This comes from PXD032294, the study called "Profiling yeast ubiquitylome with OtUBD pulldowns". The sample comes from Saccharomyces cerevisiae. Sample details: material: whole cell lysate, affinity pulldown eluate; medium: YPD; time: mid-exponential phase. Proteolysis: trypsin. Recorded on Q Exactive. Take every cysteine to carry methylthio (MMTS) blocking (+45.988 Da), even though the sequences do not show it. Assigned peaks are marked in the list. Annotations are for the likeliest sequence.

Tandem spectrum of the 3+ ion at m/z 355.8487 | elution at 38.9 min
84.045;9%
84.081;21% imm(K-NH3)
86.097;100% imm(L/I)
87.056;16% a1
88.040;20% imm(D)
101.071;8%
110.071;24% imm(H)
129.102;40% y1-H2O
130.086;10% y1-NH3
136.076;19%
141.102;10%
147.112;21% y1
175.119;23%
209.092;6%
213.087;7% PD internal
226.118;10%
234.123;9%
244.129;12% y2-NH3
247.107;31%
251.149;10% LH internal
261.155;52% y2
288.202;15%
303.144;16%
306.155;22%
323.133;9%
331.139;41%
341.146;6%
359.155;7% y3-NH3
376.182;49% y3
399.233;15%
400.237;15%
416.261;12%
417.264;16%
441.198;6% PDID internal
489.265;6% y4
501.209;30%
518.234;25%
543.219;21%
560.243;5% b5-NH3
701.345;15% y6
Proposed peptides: {"NLHPDIDNK": 0.99}
Mods: none; Formula: C45H72N14O16; Calculated mass: 1064.5251 Da; Mass error: -0.8 ppm; Share of listed intensity explained: 53%; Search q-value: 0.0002; Neutral mass: 1064.524 Da; Order not fixed by the main ion series: N1-H3, P4-D5